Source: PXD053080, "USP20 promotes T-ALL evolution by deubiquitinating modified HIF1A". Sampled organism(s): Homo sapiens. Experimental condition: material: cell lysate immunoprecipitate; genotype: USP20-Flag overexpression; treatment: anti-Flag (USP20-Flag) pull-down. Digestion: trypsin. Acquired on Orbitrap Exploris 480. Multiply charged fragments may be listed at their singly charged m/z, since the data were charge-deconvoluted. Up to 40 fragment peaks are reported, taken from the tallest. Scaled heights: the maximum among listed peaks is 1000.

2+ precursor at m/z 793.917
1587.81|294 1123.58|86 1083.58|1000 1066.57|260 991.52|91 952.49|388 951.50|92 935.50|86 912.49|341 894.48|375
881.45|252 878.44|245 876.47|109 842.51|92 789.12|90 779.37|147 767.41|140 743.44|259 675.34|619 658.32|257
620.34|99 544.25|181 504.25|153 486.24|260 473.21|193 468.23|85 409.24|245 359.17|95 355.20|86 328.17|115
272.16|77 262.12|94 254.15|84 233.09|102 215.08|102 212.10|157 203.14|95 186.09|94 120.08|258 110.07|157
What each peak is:
120.08	immonium F
186.09	int NA
203.14	y_2
212.10	int PN
215.08	b_2-H2O
233.09	b_2
254.15	int TLG-H2O
262.12	int NF
272.16	int TLG
328.17	b_3-H2O
359.17	int PNF
409.24	int PPTL
473.21	int PNFN
486.24	b_5-H2O
504.25	b_5
544.25	int PNFNA
620.34	int PPTLPN
658.32	y_6-NH3
675.34	y_6
894.48	b_9-H2O
912.49	b_9
991.52	b_10-H2O
1066.57	y_10-NH3
1083.58	y_10
1123.58	b_11
Candidates:
1) MTLGTPPTLPNFNAL	90%
Bond coverage: 5 of 14; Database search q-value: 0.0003; Protein: SCY1-like protein 2 (SCYL2, Q6P3W7); Protein positions: 806-820; Neutral mass: 1585.819 Da; Order taken from the database: M1-T2, L3-T5, P6-L9, P10-N11, F12-N13, A14-L15